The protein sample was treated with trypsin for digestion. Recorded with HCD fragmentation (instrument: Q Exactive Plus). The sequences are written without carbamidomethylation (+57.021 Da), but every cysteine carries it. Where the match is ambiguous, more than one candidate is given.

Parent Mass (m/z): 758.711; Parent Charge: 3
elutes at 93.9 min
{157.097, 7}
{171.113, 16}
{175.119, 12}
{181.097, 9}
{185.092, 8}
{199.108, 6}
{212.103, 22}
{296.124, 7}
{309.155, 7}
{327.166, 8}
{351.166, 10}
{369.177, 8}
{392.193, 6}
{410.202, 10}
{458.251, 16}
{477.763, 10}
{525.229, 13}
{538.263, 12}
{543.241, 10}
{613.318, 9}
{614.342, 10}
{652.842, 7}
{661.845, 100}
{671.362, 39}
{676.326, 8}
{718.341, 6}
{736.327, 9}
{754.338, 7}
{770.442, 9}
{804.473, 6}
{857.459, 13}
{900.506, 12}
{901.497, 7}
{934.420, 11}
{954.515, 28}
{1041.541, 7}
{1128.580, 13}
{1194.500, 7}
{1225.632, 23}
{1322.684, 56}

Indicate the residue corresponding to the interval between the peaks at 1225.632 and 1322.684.
For a gap of 97.052, the match is proline (P), with residue mass 97.053.

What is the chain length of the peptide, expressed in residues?
Peptide length = 23 residues.

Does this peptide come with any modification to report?
Modifications to report: none.

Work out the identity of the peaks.
  175.119 y1
  458.251 y3
  614.342 y5
  671.362 y6
  857.459 y8
  954.515 y9
  477.763 y9++
  1041.541 y10
  1128.580 y11
  1225.632 y12
  613.318 y12++
  1322.684 y13
  661.845 y13++
  543.241 b6
  754.338 b8
  652.842 y13-H2O++
  296.124 b3-H2O
  525.229 b6-H2O
  736.327 b8-H2O
  934.420 b10-H2O
  157.097 int VG
  171.113 int TP-CO
  181.097 int TP-H2O
  185.092 int SP
  199.108 int TP
  212.103 int PN
  309.155 int PNP
  327.166 int PAGT
  369.177 int PPSS
  410.202 int TPNP
  538.263 int PAGTPN

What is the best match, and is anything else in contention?
- ESPAGTPNPTPPSSPSVGGVPWR [0.99]

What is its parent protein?
Serine/threonine-protein kinase BRSK2 (Brsk2, Q69Z98), residues 455 to 477.

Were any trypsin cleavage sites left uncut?
None.

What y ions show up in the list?
y1, y3, y5, y6, y8, y9, y10, y11, y12 and y13.